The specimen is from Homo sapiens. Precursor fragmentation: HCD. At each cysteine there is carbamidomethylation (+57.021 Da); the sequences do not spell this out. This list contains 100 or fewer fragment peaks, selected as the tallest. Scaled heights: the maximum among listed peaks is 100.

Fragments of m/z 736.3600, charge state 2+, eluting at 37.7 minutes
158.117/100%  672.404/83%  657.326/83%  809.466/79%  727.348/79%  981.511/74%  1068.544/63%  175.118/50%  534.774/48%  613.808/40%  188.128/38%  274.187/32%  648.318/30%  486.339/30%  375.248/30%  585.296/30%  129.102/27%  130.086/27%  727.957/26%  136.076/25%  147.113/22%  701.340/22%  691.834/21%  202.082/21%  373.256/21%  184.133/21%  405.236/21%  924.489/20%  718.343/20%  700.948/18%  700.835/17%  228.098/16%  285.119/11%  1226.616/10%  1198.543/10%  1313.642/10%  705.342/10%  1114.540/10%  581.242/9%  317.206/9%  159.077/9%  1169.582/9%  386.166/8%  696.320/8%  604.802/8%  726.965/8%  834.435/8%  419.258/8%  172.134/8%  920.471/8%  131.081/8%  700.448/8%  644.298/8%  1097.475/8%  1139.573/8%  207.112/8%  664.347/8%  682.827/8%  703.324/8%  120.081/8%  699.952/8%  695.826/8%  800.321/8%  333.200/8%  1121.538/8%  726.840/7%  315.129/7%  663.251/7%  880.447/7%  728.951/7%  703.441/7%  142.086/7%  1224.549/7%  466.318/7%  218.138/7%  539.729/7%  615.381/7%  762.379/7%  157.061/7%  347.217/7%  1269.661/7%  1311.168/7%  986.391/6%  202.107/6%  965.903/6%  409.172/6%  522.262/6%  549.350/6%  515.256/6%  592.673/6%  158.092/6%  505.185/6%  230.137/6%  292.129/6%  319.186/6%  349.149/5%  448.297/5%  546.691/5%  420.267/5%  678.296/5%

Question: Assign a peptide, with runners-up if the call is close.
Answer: ASSGTSGDHGELVVR
Conf.: 99%

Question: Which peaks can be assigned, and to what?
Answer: {"131.081": "a2", "158.092": "y1-NH3", "159.077": "b2", "175.118": "y1", "228.098": "b3-H2O", "274.187": "y2", "285.119": "b4-H2O", "373.256": "y3", "386.166": "b5-H2O", "405.236": "y7 2+", "486.339": "y4", "534.774": "y10 2+", "585.296": "y11 2+", "604.802": "y12-H2O 2+", "613.808": "y12 2+", "615.381": "y5", "648.318": "y13-H2O 2+", "657.326": "y13 2+", "663.251": "b8", "672.404": "y6", "691.834": "y14-H2O 2+", "700.835": "y14 2+", "701.340": "y14 2+ isotope", "727.348": "precursor-H2O 2+", "800.321": "b9", "809.466": "y7", "924.489": "y8", "981.511": "y9", "986.391": "b11", "1068.544": "y10", "1169.582": "y11", "1198.543": "b13", "1226.616": "y12", "1313.642": "y13"}

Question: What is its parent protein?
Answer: Elongation factor 1-delta (EEF1D, P29692), residues 69 to 83.